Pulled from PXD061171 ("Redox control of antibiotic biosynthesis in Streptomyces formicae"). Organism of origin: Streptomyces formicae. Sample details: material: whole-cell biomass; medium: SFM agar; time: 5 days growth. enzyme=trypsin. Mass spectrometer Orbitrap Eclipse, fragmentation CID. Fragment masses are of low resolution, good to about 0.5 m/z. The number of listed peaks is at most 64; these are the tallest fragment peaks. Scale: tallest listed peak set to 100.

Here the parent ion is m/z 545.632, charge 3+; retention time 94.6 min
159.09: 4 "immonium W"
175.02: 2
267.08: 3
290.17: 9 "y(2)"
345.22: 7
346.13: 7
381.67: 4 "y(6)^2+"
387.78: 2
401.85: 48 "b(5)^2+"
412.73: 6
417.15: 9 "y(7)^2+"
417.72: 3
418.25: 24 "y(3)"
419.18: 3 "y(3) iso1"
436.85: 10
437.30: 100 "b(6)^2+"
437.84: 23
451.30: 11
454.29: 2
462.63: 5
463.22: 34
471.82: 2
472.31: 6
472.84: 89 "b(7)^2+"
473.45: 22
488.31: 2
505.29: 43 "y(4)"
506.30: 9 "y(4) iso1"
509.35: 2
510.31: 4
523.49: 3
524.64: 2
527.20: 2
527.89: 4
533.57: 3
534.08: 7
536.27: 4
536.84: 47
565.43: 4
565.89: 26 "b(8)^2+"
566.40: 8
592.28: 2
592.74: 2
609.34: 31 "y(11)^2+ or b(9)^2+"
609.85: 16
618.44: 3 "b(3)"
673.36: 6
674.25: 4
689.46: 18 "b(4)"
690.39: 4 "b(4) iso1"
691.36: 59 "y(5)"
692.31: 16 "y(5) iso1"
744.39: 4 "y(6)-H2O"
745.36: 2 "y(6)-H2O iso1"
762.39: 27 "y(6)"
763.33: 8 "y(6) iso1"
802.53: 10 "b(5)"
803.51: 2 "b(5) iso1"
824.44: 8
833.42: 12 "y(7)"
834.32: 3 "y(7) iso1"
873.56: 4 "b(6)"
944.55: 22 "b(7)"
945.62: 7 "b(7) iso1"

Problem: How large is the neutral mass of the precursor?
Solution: 1633.874 Da. Working: subtract the proton mass 1.00728 from the m/z, then multiply by 3.

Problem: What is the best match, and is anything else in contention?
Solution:
  [TMTpro]-LAEALAAWSQDR: 99%

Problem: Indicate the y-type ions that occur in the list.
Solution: y2, y3, y4, y5, y6 and y7.

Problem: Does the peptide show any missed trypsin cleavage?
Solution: There are none.

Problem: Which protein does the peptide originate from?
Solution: SseB protein N-terminal domain-containing protein (KY5_1399c, A0A291Q4J0), residues 22 to 33.